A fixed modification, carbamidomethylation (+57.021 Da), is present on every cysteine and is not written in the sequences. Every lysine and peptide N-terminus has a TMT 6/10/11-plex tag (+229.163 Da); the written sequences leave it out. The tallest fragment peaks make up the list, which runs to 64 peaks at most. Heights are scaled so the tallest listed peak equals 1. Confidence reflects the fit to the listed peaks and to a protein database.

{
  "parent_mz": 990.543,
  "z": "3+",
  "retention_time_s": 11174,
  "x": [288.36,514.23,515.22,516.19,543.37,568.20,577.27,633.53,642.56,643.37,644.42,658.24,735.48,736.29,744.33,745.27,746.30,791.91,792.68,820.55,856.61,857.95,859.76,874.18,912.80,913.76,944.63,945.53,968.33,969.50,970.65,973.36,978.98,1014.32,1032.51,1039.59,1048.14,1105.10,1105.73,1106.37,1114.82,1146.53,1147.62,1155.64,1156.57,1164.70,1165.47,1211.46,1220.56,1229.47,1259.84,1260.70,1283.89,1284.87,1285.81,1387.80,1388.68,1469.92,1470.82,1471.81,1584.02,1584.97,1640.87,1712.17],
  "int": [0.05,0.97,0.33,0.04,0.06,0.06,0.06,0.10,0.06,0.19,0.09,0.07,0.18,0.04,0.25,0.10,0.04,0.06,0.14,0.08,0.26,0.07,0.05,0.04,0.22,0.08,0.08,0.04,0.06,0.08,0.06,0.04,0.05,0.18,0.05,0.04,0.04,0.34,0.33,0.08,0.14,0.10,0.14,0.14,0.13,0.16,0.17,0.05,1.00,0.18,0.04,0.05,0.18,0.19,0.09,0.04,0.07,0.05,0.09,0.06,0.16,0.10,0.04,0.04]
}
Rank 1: LSIDPNVTTLWIGALDSSITEPELR - near certain
Mods: only the fixed ones
Elemental formula: C130[13C]4H218N31[15N]O43
Theoretical neutral mass: 2968.5960 Da
Bonds covered: 9 of 24
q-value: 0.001
Source protein: Pre-mRNA-splicing factor RBM22 (PAPYR_4879, A0ABQ8UN12)
Residues: 218-242
Measured neutral mass: 2968.607 Da
Assigned peaks:
514.23	y4
515.22	y4 iso1
543.37	b3
643.37	y5
644.42	y5 iso1
658.24	b4
735.48	b11^2+
744.33	y6
745.27	y6 iso1
791.91	b12^2+
820.55	b13^2+
912.80	b15^2+
1048.14	b18-H2O^2+
1105.10	b19-H2O^2+
1146.53	y10
1147.62	y21-H2O^2+
1387.80	y13
1469.92	b11

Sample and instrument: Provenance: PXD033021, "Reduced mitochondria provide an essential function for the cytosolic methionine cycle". The sample originates from Paratrimastix pyriformis. Experimental condition: material: cells; tmt channels: differential centrifugation subcellular fractions (LOPIT). Digestion protease: trypsin. Acquisition details: instrument Orbitrap Fusion, fragmentation CID. Low-resolution MS/MS; allow 0.5 m/z on fragment masses.